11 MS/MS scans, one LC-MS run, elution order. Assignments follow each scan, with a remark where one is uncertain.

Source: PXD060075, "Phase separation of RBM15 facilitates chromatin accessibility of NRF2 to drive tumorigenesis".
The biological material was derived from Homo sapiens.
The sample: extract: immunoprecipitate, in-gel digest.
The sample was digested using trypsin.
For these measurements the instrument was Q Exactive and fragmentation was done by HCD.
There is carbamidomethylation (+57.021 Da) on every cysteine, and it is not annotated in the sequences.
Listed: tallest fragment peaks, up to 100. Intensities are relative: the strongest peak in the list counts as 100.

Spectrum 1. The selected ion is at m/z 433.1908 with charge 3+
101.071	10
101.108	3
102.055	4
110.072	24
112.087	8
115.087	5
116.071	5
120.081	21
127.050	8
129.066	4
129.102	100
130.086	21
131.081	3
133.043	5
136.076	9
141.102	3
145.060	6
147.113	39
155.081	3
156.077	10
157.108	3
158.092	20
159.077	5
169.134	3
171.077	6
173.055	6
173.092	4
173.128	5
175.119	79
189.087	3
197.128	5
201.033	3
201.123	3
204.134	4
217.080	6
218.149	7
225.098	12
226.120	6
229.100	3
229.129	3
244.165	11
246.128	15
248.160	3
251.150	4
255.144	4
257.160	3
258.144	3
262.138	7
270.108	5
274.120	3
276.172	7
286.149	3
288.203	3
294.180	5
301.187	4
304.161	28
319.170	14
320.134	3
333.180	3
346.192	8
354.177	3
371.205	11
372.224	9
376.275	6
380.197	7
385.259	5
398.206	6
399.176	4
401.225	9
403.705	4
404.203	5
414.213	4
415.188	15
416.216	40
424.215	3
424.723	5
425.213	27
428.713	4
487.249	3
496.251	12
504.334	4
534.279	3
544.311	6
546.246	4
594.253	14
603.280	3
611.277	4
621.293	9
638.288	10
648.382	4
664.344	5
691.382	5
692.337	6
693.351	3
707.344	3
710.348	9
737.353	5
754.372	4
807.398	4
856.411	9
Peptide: GCSHPGGSADGPAK
Posterior probability: 90%
Alternatives: nothing close
Error: -0.9 ppm
Explained intensity: 26%
Order taken from the database: G1-H4, G6-A9, G11-P12
Peaks accounted for: imm(K) = 101.108 | imm(H) = 110.072 | y1-H2O = 129.102 | y1-NH3 = 130.086 | imm(C(cam)) = 133.043 | y1 = 147.113 | y2-NH3 = 201.123 | y2 = 218.149 | b5^2 = 270.108 | y4 = 372.224 | y10^2 = 428.713 | y5 = 487.249 | y10 = 856.411

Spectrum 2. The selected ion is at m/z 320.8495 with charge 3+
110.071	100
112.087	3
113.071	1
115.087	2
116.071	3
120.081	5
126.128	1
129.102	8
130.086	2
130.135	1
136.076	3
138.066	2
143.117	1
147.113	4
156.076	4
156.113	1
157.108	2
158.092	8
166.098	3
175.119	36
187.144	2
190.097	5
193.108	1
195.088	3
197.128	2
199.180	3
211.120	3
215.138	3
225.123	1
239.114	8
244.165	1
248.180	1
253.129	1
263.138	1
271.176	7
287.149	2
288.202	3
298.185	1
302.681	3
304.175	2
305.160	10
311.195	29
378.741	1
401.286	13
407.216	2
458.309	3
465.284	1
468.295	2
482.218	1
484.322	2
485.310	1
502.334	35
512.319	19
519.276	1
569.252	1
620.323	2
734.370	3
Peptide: LINTDKEK
Posterior probability: 90%
Alternatives: nothing close
Error: -2.2 ppm
Explained intensity: 6%
Order taken from the database: D5-E7
Peaks accounted for: y1-H2O = 129.102 | y1-NH3 = 130.086 | y1 = 147.113 | a2 = 199.180 | y4 = 519.276 | y5 = 620.323 | y6 = 734.370

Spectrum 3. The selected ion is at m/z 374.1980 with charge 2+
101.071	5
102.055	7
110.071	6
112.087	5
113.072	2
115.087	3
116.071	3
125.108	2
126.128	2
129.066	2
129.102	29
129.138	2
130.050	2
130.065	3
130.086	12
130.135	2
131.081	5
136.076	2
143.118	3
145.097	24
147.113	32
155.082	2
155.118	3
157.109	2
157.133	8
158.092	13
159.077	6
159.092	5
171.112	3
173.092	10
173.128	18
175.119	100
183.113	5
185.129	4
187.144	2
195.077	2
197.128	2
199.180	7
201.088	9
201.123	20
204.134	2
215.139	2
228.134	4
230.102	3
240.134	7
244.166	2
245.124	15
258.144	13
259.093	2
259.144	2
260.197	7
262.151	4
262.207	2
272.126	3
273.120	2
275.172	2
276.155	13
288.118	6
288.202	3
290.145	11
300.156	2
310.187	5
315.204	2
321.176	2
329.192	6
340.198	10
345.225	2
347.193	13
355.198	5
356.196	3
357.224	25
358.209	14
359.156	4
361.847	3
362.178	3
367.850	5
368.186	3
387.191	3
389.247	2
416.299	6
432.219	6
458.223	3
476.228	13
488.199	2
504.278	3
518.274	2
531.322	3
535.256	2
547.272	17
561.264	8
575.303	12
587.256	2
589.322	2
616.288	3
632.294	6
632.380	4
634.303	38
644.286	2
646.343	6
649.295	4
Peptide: LSAEAEK
Posterior probability: 90%
Alternatives: nothing close
Error: +0.6 ppm
Explained intensity: 31%
Order taken from the database: A3-E4
Peaks accounted for: imm(E) = 102.055 | y1-H2O = 129.102 | y1-NH3 = 130.086 | y1 = 147.113 | a2 = 173.128 | b2-H2O = 183.113 | b2 = 201.123 | a3 = 244.166 | y2-H2O = 258.144 | internal-AEA = 272.126 | y2 = 276.155 | y3 = 347.193 | y4-H2O = 458.223 | y5 = 547.272 | y6-H2O = 616.288 | y6 = 634.303
Another precursor seems to contribute: TADAEIK, charge 2, m/z 374.20; its peaks: b2 = 173.092 | y2 = 260.197 | b3 = 288.118 | b4 = 359.156 | b5 = 488.199 | y5 = 575.303 | y6 = 646.343

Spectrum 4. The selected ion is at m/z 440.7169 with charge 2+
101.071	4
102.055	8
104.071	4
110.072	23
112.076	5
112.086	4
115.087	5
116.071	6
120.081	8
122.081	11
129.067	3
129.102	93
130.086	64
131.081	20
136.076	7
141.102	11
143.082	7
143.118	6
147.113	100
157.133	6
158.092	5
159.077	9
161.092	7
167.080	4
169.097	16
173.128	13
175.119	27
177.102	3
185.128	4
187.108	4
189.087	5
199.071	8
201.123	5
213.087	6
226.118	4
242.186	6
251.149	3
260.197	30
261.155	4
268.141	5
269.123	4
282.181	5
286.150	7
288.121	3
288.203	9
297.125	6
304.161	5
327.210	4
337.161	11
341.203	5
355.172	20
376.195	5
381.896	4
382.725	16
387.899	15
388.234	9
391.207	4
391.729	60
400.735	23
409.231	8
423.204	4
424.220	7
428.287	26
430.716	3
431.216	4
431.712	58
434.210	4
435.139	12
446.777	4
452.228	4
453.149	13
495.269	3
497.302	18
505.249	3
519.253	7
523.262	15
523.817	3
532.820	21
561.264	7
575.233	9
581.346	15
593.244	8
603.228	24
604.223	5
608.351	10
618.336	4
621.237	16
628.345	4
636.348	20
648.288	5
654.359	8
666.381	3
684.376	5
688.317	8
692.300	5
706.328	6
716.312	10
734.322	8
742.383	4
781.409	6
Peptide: unassigned

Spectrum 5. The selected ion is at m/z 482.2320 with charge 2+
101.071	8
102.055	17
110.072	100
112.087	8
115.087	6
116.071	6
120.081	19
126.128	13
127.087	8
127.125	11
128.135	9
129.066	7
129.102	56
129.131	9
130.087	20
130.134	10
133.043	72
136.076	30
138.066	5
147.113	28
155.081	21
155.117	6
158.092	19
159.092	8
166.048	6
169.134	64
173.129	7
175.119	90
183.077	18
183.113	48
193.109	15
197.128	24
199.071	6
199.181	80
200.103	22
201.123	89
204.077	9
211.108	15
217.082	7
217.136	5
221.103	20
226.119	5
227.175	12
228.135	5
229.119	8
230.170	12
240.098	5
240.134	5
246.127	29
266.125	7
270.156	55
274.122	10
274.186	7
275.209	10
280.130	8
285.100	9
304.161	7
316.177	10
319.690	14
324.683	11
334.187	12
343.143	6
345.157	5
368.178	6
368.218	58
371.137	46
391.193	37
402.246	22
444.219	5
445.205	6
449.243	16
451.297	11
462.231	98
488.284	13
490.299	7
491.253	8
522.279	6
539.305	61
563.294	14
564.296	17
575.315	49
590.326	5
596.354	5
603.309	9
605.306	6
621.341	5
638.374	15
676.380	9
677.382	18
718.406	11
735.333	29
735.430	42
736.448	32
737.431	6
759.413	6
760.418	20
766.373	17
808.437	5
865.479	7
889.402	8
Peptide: EVCLASER
Posterior probability: 99%
Alternatives: nothing close
Error: +0.3 ppm
Explained intensity: 29%
Order taken from the database: E1-V2
Peaks accounted for: a1 = 102.055 | imm(R-NH3) = 112.087 | imm(C(cam)) = 133.043 | y1-NH3 = 158.092 | y1 = 175.119 | a2 = 201.123 | b2-H2O = 211.108 | b2 = 229.119 | y2 = 304.161 | internal-CLA = 345.157 | y6^2 = 368.178 | b3-H2O = 371.137 | y3 = 391.193 | y4-H2O = 444.219 | y4-NH3 = 445.205 | y4 = 462.231 | y5 = 575.315

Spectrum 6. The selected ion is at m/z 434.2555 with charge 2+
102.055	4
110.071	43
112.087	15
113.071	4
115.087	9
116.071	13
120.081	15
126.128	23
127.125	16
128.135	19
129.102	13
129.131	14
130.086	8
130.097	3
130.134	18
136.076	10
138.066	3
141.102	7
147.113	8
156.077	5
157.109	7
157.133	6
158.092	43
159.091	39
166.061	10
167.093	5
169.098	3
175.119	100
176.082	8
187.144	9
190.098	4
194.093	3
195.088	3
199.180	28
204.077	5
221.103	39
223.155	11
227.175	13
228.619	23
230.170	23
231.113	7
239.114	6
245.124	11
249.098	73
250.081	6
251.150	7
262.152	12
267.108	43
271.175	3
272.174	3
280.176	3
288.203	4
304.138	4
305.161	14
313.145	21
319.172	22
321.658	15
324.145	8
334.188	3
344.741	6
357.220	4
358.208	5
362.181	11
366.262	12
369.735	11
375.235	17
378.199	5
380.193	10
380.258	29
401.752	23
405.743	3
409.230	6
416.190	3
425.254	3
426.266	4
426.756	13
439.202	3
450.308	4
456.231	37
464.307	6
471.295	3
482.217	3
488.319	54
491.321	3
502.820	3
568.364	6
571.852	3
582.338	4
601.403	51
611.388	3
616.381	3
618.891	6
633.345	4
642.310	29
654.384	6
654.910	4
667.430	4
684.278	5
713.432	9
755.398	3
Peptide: HLESLLR
Posterior probability: 65%
Alternatives: nothing close
Peaks accounted for: imm(E) = 102.055 | imm(H) = 110.071 | imm(R-NH3) = 112.087 | y1-H2O = 157.109 | y1-NH3 = 158.092 | y1 = 175.119 | a2 = 223.155 | b2 = 251.150 | y2-NH3 = 271.175 | y2 = 288.203 | b3-H2O = 362.181 | b3 = 380.193 | precursor-H2O^2 = 425.254 | y4-NH3 = 471.295 | y4 = 488.319
Another precursor seems to contribute: LLWHGSR, charge 2, m/z 434.74; its peaks: b2 = 227.175 | y2 = 262.152 | y3 = 319.172 | y4 = 456.231 | y5 = 642.310 | y6 = 755.398

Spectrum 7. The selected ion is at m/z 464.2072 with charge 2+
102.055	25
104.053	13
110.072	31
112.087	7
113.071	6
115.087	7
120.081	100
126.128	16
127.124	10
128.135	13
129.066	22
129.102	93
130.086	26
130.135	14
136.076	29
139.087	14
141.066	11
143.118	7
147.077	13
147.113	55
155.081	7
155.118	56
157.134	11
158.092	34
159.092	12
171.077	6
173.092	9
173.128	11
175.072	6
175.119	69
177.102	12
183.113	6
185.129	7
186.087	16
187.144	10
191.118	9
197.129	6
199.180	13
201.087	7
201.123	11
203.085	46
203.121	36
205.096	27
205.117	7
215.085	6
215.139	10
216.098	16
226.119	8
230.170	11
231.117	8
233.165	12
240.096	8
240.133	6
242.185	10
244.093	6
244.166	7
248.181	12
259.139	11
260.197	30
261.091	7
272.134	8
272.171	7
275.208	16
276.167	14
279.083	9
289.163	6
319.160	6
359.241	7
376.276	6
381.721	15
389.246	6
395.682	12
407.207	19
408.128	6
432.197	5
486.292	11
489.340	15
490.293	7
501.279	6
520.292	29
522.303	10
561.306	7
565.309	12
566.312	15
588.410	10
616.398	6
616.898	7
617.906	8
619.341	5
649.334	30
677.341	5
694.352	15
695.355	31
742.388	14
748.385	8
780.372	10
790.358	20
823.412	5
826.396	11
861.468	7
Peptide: M(+15.99)MEIMTR
Posterior probability: 95%
Alternatives: nothing close
Error: -2.7 ppm
Explained intensity: 18%
Order taken from the database: none
Peaks accounted for: imm(E) = 102.055 | imm(M) = 104.053 | imm(R-NH3) = 112.087 | y1-NH3 = 158.092 | y1 = 175.119 | b2-CH4SO = 215.085 | y2-NH3 = 259.139 | y2 = 276.167 | b2 = 279.083 | y3 = 407.207 | b3 = 408.128 | y4 = 520.292 | y5 = 649.334 | y6 = 780.372

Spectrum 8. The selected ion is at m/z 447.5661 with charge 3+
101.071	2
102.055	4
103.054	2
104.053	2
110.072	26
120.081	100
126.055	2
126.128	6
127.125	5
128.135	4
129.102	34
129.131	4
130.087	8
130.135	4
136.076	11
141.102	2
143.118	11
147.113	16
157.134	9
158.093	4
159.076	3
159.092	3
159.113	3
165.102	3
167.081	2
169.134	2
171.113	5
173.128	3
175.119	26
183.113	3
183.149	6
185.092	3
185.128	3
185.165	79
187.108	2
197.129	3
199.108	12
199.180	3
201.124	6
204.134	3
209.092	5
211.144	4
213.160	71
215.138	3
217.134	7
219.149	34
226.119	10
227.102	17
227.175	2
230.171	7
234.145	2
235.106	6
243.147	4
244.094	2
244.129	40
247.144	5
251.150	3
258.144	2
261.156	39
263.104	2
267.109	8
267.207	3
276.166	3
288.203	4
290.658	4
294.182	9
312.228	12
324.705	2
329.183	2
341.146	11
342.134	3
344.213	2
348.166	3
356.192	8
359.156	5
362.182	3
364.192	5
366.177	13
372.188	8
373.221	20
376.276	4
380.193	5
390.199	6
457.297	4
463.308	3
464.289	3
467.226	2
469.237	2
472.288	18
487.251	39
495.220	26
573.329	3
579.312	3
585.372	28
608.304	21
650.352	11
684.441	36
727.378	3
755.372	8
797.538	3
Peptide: DIHELFVPENK
Posterior probability: 99%
Alternatives: nothing close
Error: -0.6 ppm
Explained intensity: 41%
Order taken from the database: D1-H3
Peaks accounted for: imm(E) = 102.055 | imm(H) = 110.072 | imm(F) = 120.081 | y1-H2O = 129.102 | y1-NH3 = 130.087 | y1 = 147.113 | a2 = 201.124 | y2-H2O = 243.147 | y4^2 = 244.129 | y2 = 261.156 | internal-PEN = 341.146 | b3-H2O = 348.166 | internal-IHE-H2O = 362.182 | b3 = 366.177 | y3-H2O = 372.188 | internal-IHE = 380.193 | y3 = 390.199 | a4 = 467.226 | y4-H2O = 469.237 | y4 = 487.251 | b4 = 495.220 | b5 = 608.304 | a6 = 727.378 | b6 = 755.372

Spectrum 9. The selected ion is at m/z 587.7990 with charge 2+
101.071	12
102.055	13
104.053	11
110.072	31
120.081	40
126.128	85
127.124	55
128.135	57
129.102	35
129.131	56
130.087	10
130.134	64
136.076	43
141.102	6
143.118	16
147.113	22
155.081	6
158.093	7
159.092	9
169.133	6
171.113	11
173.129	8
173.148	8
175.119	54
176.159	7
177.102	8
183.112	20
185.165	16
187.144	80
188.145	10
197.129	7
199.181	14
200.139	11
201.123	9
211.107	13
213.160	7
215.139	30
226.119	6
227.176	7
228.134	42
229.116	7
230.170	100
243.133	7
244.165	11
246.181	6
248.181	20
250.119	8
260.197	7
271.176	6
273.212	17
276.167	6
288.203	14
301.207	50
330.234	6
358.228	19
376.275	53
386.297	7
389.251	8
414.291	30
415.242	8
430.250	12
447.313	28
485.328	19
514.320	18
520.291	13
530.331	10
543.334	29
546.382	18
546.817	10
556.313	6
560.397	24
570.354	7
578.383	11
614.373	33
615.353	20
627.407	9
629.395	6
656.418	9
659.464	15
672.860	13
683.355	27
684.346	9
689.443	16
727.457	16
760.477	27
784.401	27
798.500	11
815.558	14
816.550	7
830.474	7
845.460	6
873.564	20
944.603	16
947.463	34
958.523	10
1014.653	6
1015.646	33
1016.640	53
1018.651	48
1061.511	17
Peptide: INYTYMLTR
Posterior probability: 99%
Alternatives: nothing close
Error: -1.5 ppm
Explained intensity: 15%
Order taken from the database: none
Peaks accounted for: imm(M) = 104.053 | imm(Y) = 136.076 | y1-NH3 = 158.093 | y1 = 175.119 | a2 = 200.139 | b2-NH3 = 211.107 | b2 = 228.134 | y2 = 276.167 | y3 = 389.251 | y4 = 520.291 | y5 = 683.355 | y6 = 784.401 | y7 = 947.463 | y8 = 1061.511

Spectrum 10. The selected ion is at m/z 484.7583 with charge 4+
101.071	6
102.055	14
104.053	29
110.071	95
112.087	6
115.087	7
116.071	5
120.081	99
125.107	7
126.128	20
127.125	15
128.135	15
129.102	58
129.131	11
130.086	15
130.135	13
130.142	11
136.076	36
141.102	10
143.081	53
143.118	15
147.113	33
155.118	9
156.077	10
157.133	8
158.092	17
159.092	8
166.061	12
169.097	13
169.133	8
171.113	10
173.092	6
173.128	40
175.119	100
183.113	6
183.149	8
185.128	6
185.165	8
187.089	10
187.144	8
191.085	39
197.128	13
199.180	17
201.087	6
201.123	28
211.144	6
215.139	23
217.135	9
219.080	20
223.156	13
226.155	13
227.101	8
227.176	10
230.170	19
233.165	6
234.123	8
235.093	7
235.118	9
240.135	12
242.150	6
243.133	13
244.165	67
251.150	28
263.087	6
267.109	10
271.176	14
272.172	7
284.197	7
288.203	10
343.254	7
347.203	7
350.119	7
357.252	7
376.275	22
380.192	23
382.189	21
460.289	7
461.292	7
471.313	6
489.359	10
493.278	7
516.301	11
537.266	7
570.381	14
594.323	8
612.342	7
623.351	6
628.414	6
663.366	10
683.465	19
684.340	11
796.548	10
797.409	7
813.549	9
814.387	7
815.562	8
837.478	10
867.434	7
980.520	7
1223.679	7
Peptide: LSMMIHPAAFTLEHIPK
Posterior probability: 90%
Alternatives: nothing close
Error: -3.6 ppm
Explained intensity: 38%
Order taken from the database: L1-S2, M3-H6, P7-F10, T11-L12, E13-H14
Peaks accounted for: imm(E) = 102.055 | imm(M) = 104.053 | imm(H) = 110.071 | imm(F) = 120.081 | y1-H2O = 129.102 | y1-NH3 = 130.086 | y1 = 147.113 | a2 = 173.128 | b2-H2O = 183.113 | b2 = 201.123 | y2-H2O = 226.155 | internal-PAA = 240.135 | y2 = 244.165 | internal-SMM = 350.119 | y3 = 357.252 | internal-LEH = 380.192 | internal-MIH = 382.189 | internal-LEHI = 493.278 | y11^2 = 612.342 | y5 = 623.351 | y7 = 837.478 | y11 = 1223.679

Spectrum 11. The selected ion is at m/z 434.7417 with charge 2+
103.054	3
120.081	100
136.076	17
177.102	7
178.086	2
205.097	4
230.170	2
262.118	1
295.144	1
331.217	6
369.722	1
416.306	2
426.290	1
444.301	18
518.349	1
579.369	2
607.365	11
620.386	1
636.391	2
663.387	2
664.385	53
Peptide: YGGFLRR
Posterior probability: 75%
Alternatives: nothing close
Peaks accounted for: imm(F) = 120.081 | imm(Y) = 136.076 | internal-GF-CO = 177.102 | internal-GF = 205.097 | internal-GGF = 262.118 | y2 = 331.217 | y3 = 444.301